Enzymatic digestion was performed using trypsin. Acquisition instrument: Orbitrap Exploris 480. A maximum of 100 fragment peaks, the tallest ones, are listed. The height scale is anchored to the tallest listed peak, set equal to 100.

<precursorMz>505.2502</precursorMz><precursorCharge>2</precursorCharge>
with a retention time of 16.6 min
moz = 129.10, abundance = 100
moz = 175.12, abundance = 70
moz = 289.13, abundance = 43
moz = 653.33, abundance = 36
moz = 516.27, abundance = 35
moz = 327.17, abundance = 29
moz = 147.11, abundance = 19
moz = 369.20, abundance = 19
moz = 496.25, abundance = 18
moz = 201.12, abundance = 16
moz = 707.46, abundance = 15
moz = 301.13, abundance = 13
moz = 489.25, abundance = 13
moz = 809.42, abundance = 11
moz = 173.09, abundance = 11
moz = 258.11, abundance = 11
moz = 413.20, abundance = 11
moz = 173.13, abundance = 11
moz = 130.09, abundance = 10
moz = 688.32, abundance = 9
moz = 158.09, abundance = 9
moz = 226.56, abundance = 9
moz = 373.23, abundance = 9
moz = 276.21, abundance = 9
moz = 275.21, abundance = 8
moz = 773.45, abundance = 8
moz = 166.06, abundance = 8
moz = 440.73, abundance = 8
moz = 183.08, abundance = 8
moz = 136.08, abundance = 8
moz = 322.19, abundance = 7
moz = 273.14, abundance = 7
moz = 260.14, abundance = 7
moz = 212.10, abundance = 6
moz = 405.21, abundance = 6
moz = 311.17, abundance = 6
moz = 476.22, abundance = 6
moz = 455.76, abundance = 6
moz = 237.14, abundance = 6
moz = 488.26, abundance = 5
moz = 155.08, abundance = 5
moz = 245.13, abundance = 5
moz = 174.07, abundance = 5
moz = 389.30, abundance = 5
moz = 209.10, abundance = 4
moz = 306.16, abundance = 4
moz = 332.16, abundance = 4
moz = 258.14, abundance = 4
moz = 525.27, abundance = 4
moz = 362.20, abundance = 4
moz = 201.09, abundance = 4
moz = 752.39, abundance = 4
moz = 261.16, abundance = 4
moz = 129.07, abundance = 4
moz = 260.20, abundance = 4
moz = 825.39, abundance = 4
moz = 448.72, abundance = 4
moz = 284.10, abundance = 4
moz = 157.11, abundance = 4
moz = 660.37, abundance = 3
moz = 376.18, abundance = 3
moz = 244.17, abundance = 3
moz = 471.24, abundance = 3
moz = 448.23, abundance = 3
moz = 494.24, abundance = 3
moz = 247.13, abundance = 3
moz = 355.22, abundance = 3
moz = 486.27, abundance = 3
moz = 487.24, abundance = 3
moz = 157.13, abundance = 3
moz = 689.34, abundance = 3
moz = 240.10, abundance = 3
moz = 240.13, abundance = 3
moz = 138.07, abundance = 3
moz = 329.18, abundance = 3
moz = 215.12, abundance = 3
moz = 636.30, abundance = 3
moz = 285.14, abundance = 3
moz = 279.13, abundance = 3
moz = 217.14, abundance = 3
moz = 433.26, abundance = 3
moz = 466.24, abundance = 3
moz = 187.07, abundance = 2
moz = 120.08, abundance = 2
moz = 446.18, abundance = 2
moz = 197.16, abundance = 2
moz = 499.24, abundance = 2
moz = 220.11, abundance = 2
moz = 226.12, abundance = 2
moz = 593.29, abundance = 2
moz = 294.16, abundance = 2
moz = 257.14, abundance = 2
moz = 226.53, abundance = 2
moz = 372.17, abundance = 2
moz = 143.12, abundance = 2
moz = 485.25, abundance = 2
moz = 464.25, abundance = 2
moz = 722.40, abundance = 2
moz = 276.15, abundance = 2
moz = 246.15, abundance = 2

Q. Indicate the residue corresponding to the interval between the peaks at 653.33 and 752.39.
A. Here the gap is 99.06, a match for valine (V) with its residue mass of 99.07.

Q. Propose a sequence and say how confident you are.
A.
#1 EAGVHFGHR, 99%

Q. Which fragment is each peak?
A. Imm-F at 120.08, y1-H2O at 157.11, y1-NH3 at 158.09, a2 at 173.09, y1 at 175.12, b2-H2O at 183.08, b2 at 201.09, b3-H2O at 240.10, b3 at 258.11, int GVH at 294.16, y5(2+) at 327.17, y3 at 369.20, y7(2+) at 405.21, y8(2+) at 440.73, b5 at 494.24, precursor-H2O(2+) at 496.25, y4-NH3 at 499.24, y4 at 516.27, y5-NH3 at 636.30, y5 at 653.33, y6 at 752.39, y7 at 809.42

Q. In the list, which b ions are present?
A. b2, b3 and b5.